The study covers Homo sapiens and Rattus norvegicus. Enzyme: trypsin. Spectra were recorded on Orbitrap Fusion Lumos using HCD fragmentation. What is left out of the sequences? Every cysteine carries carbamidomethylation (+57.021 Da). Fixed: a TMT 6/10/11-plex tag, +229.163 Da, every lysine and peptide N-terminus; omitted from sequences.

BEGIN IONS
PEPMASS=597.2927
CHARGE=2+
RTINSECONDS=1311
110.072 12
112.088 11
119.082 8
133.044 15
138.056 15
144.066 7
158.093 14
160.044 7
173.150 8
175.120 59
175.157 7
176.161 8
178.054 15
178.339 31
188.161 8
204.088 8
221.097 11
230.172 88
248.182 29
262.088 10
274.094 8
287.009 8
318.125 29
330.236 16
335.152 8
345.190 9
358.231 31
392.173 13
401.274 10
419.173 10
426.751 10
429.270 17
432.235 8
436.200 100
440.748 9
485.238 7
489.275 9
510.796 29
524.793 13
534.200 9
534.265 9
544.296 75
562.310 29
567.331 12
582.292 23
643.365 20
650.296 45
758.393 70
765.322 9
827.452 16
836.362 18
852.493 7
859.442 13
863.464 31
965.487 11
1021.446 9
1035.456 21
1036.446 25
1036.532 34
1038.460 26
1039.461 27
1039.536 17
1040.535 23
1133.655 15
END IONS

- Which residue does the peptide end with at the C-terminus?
  Residue: arginine (R).

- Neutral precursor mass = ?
  1192.571 Da. Working: subtract the proton mass 1.00728 from the m/z, then multiply by 2.

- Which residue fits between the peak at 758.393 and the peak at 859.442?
  The difference is 101.049, which corresponds to threonine (T), residue mass 101.048.

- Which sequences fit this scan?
  QADVDTCR, 99%

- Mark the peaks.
  112.09 (imm R-NH3) | 133.04 (imm C(cam)) | 158.09 (y1-NH3) | 175.12 (y1) | 230.17 (intact tag) | 262.09 (internal TC) | 318.13 (y2-NH3) | 330.24 (a1) | 335.15 (y2) | 358.23 (b1) | 401.27 (a2) | 419.17 (y3-NH3) | 429.27 (b2) | 436.20 (y3) | 534.20 (y4-NH3) | 544.30 (b3) | 643.37 (b4) | 650.30 (y5) | 758.39 (b5) | 765.32 (y6) | 836.36 (y7) | 859.44 (b6)

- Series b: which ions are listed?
  b1, b2, b3, b4, b5 and b6.

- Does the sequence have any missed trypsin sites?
  None present.

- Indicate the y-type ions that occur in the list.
  y1, y2, y3, y5, y6 and y7.

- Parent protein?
  Semaphorin-6A (SEMA6A, Q9H2E6, Homo sapiens), residues 101 to 108 (other genes whose proteins hold it: 1).